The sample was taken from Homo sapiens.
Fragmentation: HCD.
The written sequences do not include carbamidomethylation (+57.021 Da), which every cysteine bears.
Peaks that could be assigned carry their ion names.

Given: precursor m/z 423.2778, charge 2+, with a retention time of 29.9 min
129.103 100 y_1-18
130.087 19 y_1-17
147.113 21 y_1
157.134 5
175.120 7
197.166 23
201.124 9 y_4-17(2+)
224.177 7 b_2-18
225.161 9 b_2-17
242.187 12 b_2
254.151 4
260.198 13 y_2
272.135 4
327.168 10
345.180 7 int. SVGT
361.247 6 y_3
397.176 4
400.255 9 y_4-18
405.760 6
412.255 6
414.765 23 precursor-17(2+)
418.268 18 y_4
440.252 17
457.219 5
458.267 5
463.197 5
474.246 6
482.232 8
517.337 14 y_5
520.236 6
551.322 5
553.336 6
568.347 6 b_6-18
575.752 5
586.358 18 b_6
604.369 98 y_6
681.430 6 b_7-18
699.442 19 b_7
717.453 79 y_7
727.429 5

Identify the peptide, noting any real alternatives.
KLSVGTLK [0.99]

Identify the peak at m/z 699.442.
The annotation at m/z 699.442 is b_7, which stands for the first 7 residues (KLSVGTL), charge 1+.

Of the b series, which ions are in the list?
b2, b6 and b7.

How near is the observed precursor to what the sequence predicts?
The calculated m/z equals 423.2764; accordingly, the error equals +3.4 ppm.

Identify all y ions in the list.
y1, y2, y3, y4, y5, y6 and y7.